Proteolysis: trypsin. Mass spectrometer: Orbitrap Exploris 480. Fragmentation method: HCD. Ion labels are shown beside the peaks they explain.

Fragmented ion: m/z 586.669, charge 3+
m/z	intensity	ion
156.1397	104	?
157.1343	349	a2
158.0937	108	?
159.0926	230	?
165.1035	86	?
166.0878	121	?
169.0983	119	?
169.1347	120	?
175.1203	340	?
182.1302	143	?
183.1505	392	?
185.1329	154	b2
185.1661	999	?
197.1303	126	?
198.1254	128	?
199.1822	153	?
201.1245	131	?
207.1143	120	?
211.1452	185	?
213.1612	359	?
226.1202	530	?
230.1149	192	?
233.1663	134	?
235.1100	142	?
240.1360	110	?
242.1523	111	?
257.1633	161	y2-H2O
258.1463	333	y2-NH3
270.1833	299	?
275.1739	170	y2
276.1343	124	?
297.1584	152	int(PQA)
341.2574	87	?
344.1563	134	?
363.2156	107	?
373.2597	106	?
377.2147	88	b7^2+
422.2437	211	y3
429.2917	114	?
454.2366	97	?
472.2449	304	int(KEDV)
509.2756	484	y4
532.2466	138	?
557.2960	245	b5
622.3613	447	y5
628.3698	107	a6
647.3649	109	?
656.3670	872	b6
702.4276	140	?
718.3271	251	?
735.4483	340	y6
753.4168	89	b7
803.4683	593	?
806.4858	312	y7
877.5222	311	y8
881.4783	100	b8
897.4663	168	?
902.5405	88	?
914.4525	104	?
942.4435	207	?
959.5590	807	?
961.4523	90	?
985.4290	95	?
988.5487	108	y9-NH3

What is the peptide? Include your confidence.
ALKEDVPQAALLSFQK
Posterior probability: 99%

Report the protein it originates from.
COP9 signalosome complex subunit 2 (101740323, A0A8R2DLF5), residues 44 to 59.